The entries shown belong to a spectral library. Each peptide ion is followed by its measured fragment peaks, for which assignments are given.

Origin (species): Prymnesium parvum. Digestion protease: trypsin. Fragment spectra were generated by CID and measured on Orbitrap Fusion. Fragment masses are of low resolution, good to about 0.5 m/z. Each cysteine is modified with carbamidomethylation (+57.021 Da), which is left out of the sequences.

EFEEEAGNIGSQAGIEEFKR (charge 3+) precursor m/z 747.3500
231.16[14.1%]
241.19[9.7%]
259.20[24.1%]
388.08[21.1%] [b3-H2O]
508.34[9.3%]
517.17[28.1%] [b4-H2O]
530.23[18.1%]
531.06[9.0%]
535.40[10.1%] [b4]
582.71[9.7%] [y10 2+ or b11 2+]
597.34[12.8%]
611.41[56.5%] [y11 2+]
617.40[13.3%]
636.32[12.7%]
638.63[10.6%]
639.41[11.1%]
646.07[14.2%]
646.42[9.9%] [b12 2+]
659.38[20.6%]
660.30[20.5%]
667.77[14.5%] [y12 2+]
675.31[12.9%]
675.84[9.6%]
676.20[9.2%]
683.55[10.4%]
698.66[20.1%]
699.12[24.4%]
708.16[13.9%]
711.36[11.3%]
716.38[9.9%]
717.37[22.0%] [b6-H2O]
720.76[9.4%]
724.85[17.3%] [y13 2+]
729.42[38.2%]
730.35[16.2%]
733.17[12.1%]
735.28[30.1%] [b6]
737.88[55.4%]
738.40[26.4%]
753.32[22.9%] [y14 2+]
777.37[10.8%]
789.01[100.0%] [y15 2+]
790.33[10.1%]
802.85[11.3%]
833.46[31.1%]
834.45[39.8%]
835.48[12.0%]
853.45[55.0%] [y16 2+]
854.98[10.3%]
878.49[9.9%] [y7]
908.23[27.0%]
908.74[12.6%]
917.78[22.4%]
918.10[13.8%] [y17 2+]
918.46[10.5%]
956.96[13.9%]
957.55[12.1%]
982.50[40.4%] [y18 2+]
1001.39[18.7%] [b9-H2O]
1005.52[9.8%]
1013.72[13.0%]
1014.16[12.7%]
1048.15[14.1%]
1133.60[10.6%]
Posterior probability: 0.99

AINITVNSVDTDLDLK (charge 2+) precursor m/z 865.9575
299.19[13.8%] [b3]
375.16[15.5%] [y3]
384.26[11.1%] [a4]
412.24[17.3%] [b4]
413.43[12.0%]
488.30[10.9%] [y4]
513.37[25.1%] [b5]
514.35[18.2%]
594.31[57.2%]
594.88[10.0%]
595.38[34.1%]
596.41[10.7%]
612.53[11.9%] [b6]
613.42[11.9%]
704.40[13.3%] [y6]
705.34[12.0%]
710.35[13.8%]
712.36[13.1%]
726.48[14.1%] [b7]
774.23[27.5%] [y14 2+]
785.85[12.7%]
797.40[10.9%]
807.45[10.1%]
814.40[14.5%]
819.43[37.4%] [y7]
820.47[32.6%]
825.45[60.6%]
845.23[9.7%]
848.32[20.5%]
848.83[24.4%]
849.61[19.9%]
857.44[57.7%] [precursor-H2O 2+]
857.98[64.8%]
895.58[21.0%] [b9-NH3]
908.58[89.9%]
912.57[12.2%] [b9]
913.37[10.4%]
918.57[13.3%] [y8]
919.52[28.3%]
1005.59[21.4%] [y9]
1006.57[25.8%]
1021.54[14.9%]
1028.68[10.3%]
1103.51[10.2%]
1119.62[68.1%] [y10]
1120.53[80.4%]
1120.89[35.1%]
1121.49[35.9%]
1202.65[11.0%]
1206.46[12.0%]
1218.65[29.8%] [y11]
1219.67[32.7%]
1220.61[23.0%]
1319.59[15.9%] [y12]
1319.94[17.2%]
1320.74[100.0%]
1321.75[23.1%]
1357.75[18.9%]
1433.81[22.2%]
1472.72[10.8%]
1569.84[15.9%]
1570.84[13.3%]
1585.85[19.2%]
1586.81[10.7%]
Posterior probability: 0.99